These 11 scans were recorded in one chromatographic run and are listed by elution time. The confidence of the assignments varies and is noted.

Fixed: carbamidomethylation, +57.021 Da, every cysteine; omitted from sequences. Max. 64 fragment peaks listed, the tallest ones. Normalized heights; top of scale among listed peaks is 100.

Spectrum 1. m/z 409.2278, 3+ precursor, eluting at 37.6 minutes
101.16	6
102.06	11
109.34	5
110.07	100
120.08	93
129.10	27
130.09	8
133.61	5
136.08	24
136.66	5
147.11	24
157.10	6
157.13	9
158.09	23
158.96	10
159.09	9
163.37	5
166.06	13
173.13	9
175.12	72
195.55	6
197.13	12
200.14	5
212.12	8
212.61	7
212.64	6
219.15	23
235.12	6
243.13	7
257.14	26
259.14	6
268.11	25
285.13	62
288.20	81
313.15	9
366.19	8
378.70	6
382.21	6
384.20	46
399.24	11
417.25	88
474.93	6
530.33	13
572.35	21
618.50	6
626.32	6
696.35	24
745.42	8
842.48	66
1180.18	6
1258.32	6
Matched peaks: y1 at 175.12, y2 at 288.20, y3 at 417.25, y4 at 530.33, y7 at 745.42, y8 at 842.48, b3 at 384.20, b7 at 696.35, y1-NH3 at 158.09, y3-H2O at 399.24, b3-H2O at 366.19, a2 at 219.15, internal-HP at 235.12, internal-IE at 243.13, internal-FH-CO at 257.14, internal-FH at 285.13, internal-PSGA at 313.15, imm(E) at 102.06, imm(H) at 110.07, imm(F) at 120.08
Best hit: VFHPSGAIEIR [near certain, 99%]
Mods: none; Bonds covered: 6 of 10; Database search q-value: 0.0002; From protein: Amine oxidase [copper-containing] 3 (AOC3, Q16853)

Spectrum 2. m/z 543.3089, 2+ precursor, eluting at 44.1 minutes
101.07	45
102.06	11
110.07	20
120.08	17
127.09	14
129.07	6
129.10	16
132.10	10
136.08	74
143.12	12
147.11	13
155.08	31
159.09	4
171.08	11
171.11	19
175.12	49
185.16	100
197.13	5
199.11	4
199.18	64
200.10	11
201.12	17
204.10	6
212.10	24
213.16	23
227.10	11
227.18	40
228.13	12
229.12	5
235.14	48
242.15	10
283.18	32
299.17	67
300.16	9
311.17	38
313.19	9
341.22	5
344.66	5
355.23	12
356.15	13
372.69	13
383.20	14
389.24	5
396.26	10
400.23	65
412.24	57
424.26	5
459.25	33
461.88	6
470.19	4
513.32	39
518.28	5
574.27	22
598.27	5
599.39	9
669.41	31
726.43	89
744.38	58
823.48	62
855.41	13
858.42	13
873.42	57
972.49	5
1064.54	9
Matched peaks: y1 at 175.12, y4 at 400.23, y5 at 513.32, y7 at 669.41, y8 at 726.43, y9 at 823.48, y9^2 at 412.24, y4-NH3 at 383.20, a2 at 235.14, internal-PGG at 212.10, internal-PGGV at 311.17, internal-PGGVL at 424.26, imm(Y) at 136.08
Best hit: VYPGGVLPGAR [near certain, 99%]
Mods: none; Bonds covered: 6 of 10; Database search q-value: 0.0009; From protein: Elastin (ELN, P15502)

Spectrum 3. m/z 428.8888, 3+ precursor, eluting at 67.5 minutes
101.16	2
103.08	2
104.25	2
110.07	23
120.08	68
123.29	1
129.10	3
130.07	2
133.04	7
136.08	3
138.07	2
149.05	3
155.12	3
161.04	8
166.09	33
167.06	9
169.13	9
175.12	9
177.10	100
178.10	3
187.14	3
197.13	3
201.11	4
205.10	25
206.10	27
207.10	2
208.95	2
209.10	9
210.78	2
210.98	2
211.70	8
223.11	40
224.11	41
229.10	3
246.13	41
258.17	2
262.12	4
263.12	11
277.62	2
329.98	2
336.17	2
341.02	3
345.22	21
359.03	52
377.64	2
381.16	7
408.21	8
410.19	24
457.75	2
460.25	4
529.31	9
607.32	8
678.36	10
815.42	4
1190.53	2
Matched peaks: y1 at 175.12, y3 at 345.22, y4 at 460.25, y5 at 607.32, y6 at 678.36, y7 at 815.42, y7^2 at 408.21, y8^2 at 457.75, a1 at 133.04, a2 at 246.13, imm(H) at 110.07, imm(F) at 120.08
Best hit: CIPVHAFN(+0.98)GLR [very likely, 95%]
Mods: deamidation on N8; Bonds covered: 7 of 10; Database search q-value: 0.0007; From protein: Slit homolog 3 protein (SLIT3, O75094)

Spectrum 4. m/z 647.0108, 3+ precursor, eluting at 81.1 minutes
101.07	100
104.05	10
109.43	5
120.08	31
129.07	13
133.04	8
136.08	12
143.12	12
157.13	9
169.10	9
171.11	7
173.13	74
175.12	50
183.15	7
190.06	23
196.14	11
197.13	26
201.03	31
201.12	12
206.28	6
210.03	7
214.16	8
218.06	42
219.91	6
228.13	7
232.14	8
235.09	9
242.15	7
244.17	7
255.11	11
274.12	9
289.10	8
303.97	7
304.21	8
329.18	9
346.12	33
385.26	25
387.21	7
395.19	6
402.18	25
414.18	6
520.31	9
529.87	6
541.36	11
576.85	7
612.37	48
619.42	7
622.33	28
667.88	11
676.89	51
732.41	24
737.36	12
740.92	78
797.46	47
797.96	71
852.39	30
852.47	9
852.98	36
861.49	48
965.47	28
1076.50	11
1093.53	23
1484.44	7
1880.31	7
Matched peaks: y1 at 175.12, y3 at 385.26, y4 at 541.36, y8^2 at 520.31, y9^2 at 576.85, y10^2 at 612.37, y11^2 at 676.89, y12^2 at 740.92, y13^2 at 797.46, y14^2 at 861.49, b2 at 218.06, b3 at 346.12, y11-H2O^2 at 667.88, y12-NH3^2 at 732.41, y14-H2O^2 at 852.47, y14-NH3^2 at 852.98, a2 at 190.06, internal-QL-CO at 214.16, internal-QL at 242.15, internal-CQ at 289.10, internal-CQL at 402.18, imm(Q) at 101.07, imm(C(cam)) at 133.04, y13^2 M+1 at 797.96
Best hit: GCQLQEALLQQERPIR [near certain, 99%]
Mods: only the fixed ones; Bonds covered: 10 of 15; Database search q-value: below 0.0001; From protein: Fibrinogen beta chain (FGB, P02675)

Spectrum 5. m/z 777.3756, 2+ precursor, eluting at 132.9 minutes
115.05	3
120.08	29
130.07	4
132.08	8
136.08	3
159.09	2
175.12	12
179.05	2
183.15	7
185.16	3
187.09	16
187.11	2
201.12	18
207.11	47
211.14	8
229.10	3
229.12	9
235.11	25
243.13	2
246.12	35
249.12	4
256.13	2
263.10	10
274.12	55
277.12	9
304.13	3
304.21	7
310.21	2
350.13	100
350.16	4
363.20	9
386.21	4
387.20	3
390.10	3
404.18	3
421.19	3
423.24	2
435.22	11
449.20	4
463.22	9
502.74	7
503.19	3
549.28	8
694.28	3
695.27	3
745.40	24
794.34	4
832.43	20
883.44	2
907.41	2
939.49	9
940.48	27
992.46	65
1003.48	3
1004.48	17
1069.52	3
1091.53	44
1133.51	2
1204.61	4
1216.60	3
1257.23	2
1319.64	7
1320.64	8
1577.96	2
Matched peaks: y1 at 175.12, y3 at 363.20, y4 at 549.28, y6 at 745.40, y7 at 832.43, y8 at 992.46, y9 at 1091.53, y10 at 1204.61, y11 at 1319.64, b2 at 235.11, b3 at 350.13, b4 at 463.22, a2 at 207.11, a4 at 435.22, internal-DI-CO at 201.12, internal-DI at 229.12, internal-FD at 263.10, imm(F) at 120.08, imm(W) at 159.09, y11 M+1 at 1320.64
Best hit: SFDIVCSPVWTSR [near certain, 99%]
Mods: only the fixed ones; Bonds covered: 9 of 12; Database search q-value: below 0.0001; From protein: Collagen alpha-1(XII) chain (COL12A1, Q99715)

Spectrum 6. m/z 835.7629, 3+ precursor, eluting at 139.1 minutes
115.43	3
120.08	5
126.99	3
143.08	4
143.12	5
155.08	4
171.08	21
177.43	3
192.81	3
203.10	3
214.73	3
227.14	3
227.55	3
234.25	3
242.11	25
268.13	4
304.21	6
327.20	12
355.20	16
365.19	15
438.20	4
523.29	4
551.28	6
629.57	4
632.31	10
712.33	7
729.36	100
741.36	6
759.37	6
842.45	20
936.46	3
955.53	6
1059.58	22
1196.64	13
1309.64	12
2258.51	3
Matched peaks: y6 at 632.31, y7 at 729.36, y7^2 at 365.19, y8 at 842.45, y9 at 955.53, y12 at 1196.64, b2 at 155.08, b8 at 759.37, b14 at 1309.64, y7-NH3 at 712.33, b8-H2O at 741.36, internal-P(+15.99)G-CO at 143.08, internal-P(+15.99)G at 171.08, internal-LP(+15.99) at 227.14, internal-P(+15.99)GA at 242.11, internal-P(+15.99)GP at 268.13, internal-LP(+15.99)GA at 355.20, internal-P(+15.99)GPP(+15.99)G at 438.20, internal-P(+15.99)GPP(+15.99)GL at 551.28, imm(F) at 120.08
Best hit: GPTGIEGFP(+15.99)GPP(+15.99)GLP(+15.99)GAIIPGQTGNR [long shot, 35%]

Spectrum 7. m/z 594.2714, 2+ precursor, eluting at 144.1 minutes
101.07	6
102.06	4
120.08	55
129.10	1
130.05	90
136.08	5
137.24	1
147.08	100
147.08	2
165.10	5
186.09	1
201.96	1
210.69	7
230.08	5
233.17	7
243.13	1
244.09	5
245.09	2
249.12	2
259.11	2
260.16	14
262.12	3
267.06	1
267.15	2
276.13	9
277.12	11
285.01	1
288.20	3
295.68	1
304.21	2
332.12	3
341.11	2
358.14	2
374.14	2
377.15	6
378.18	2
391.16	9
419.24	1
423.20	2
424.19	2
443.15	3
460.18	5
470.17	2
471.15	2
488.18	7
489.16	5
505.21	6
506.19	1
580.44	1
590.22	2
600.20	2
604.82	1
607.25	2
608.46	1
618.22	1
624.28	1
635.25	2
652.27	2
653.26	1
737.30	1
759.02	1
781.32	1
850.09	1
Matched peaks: y1 at 147.08, y2 at 260.16, b2 at 276.13, b3 at 391.16, b4 at 505.21, b5 at 652.27, b6 at 781.32, y1-NH3 at 130.05, y2-NH3 at 243.13, b2-NH3 at 259.11, b3-NH3 at 374.14, b4-NH3 at 488.18, b5-NH3 at 635.25, a5 at 624.28, internal-DN at 230.08, internal-QD at 244.09, internal-FE-CO at 249.12, internal-NF at 262.12, internal-FE at 277.12, internal-QDN at 358.14, internal-DNF at 377.15, internal-FEF at 424.19, internal-DNFE at 506.19, imm(Q) at 101.07, imm(E) at 102.06, imm(F) at 120.08
Best hit: FQDNFEFIQ [near certain, 99%]
Mods: none; Bonds covered: 7 of 8; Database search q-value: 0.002; From protein: Microtubule-associated protein RP/EB family member 3 (MAPRE3, Q9UPY8)

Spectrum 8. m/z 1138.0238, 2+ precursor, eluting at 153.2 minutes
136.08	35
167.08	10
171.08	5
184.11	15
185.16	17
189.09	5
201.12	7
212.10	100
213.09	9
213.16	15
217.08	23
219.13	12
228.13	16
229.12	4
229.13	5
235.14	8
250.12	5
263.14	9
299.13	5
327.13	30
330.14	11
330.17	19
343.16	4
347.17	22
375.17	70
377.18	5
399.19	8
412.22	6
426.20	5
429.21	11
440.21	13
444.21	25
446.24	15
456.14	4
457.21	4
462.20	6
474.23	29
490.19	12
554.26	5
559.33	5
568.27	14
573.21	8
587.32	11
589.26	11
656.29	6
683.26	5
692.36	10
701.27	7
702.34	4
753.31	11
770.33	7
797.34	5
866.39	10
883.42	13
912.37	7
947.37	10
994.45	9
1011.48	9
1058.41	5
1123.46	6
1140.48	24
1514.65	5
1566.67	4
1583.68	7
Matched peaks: y2 at 219.13, y6 at 692.36, b2 at 217.08, b3 at 330.17, b4 at 444.21, b6 at 656.29, b7 at 770.33, b8 at 883.42, b9 at 1011.48, b15 at 1583.68, y2-H2O at 201.12, b4-H2O at 426.20, b7-NH3 at 753.31, b8-NH3 at 866.39, b9-NH3 at 994.45, a2 at 189.09, internal-NPD at 327.13, internal-DLN at 343.16, internal-PNY at 375.17, internal-NYV at 377.18, internal-DLNP at 440.21, internal-PNYV at 474.23, internal-DPNY at 490.19, internal-PDNLQ at 568.27, internal-PNYVL at 587.32, imm(Y) at 136.08
Best hit: TDLNPDNLQGGDDLDPNYVLS [very likely, 90%]
Mods: none; Bonds covered: 9 of 20; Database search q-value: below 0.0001; From protein: Creatine kinase B-type (CKB, P12277)

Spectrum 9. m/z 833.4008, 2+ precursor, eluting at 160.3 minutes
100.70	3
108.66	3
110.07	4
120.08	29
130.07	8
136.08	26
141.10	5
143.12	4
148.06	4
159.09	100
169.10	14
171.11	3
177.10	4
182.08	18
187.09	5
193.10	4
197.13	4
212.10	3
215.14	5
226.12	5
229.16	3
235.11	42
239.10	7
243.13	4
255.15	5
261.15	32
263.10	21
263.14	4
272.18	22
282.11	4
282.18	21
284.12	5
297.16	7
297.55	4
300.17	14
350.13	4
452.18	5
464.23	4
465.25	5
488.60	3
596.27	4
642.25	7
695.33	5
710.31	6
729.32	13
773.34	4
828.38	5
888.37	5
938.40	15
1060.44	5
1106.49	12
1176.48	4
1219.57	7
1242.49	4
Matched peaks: y1 at 148.06, y2 at 261.15, b2 at 212.10, b6 at 642.25, b9 at 938.40, b11 at 1106.49, b12 at 1219.57, y2-H2O at 243.13, b3-NH3 at 282.11, internal-PAL at 282.18, internal-PQA at 297.16, internal-PQAPA at 465.25, imm(W) at 159.09
Best hit: NPSDPMPQAPALWIE [near certain, 99%]
Mods: none; Bonds covered: 7 of 14; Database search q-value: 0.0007

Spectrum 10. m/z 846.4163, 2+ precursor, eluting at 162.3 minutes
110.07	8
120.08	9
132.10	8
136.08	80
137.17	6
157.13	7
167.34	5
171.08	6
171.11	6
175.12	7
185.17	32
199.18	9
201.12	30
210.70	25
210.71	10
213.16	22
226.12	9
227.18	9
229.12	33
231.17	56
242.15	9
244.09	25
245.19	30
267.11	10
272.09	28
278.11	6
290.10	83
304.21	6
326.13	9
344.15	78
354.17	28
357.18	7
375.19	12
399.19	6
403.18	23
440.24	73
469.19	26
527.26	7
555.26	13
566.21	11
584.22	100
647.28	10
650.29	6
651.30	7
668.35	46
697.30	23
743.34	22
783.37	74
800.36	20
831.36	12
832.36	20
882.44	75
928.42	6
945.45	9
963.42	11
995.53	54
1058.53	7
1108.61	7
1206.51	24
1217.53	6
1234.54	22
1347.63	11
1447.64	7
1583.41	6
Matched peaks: y1 at 132.10, y2 at 245.19, b2 at 267.11, b4 at 527.26, b6 at 743.34, b7 at 800.36, b8 at 963.42, b10 at 1206.51, b13 at 1447.64, y2-H2O at 227.18, b11-H2O^2 at 651.30, imm(H) at 110.07, imm(F) at 120.08, imm(Y) at 136.08
Best hit: HEFLTDGYQDLGAIL [very likely, 90%]
Mods: none; Bonds covered: 8 of 14; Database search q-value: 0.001; From protein: Receptor-type tyrosine-protein phosphatase zeta (PTPRZ1, P23471)

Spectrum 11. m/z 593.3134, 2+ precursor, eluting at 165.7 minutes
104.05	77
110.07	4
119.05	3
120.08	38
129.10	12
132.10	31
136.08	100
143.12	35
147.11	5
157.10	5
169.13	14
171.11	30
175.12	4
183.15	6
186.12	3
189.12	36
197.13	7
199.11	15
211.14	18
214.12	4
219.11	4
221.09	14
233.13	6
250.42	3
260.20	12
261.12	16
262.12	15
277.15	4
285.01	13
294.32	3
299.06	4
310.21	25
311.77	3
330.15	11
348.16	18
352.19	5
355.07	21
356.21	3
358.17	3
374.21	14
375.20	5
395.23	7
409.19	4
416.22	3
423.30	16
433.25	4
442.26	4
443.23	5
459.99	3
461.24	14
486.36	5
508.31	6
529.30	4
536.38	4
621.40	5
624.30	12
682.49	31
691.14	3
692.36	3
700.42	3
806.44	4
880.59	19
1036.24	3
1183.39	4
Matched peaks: y1 at 132.10, y2 at 189.12, y3 at 352.19, b3 at 348.16, b4 at 461.24, b5 at 624.30, y2-H2O at 171.11, b3-H2O at 330.15, b4-H2O at 443.23, a2 at 157.10, a4 at 433.25, internal-PYL at 374.21, imm(Y) at 136.08
Best hit: SPYLYPLYGL [near certain, 99%]
Mods: none; Bonds covered: 6 of 9; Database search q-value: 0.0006

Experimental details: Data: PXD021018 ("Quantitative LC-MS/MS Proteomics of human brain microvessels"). Sample from Homo sapiens. Label-free quantitative proteomics of microvessels isolated from human brain samples to measure drug-metabolizing enzymes, transporters and other proteins for use in physiologically based pharmacokinetic models. The samples are individual donor brains. Experimental condition: material: brain microvessels; extract: tryptic peptides (FASP). The digest was prepared with trypsin. The fragmentation method was HCD, and the measurements were made on Q Exactive HF.